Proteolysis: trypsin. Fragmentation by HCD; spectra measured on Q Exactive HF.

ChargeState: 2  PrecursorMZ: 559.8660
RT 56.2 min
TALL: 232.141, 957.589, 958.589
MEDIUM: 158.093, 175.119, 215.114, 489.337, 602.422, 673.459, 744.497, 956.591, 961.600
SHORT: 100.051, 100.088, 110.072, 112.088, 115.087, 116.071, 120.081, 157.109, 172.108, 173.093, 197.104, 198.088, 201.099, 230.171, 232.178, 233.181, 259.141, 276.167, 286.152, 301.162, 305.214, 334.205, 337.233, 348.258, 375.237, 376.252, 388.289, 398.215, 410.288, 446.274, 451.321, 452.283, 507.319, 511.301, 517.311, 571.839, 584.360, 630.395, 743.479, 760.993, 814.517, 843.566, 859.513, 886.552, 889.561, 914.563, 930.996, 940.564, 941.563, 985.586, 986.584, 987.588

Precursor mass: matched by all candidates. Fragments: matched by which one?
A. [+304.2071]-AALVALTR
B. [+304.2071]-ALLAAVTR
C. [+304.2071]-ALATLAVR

Select B ([+304.2071]-ALLAAVTR). b and y ions matched: 5 for A, 13 for B and 5 for C.

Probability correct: 99%
Matched peaks:
  112.09 imm. R-NH3
  157.11 y1-H2O+
  158.09 y1-NH3+
  175.12 y1+
  259.14 y2-NH3+
  276.17 y2+
  305.21 cleaved tag
  348.26 a1+
  375.24 y3+
  376.25 b1+
  446.27 y4+
  489.34 b2+
  517.31 y5+
  602.42 b3+
  630.40 y6+
  673.46 b4+
  743.48 y7+
  744.50 b5+
  843.57 b6+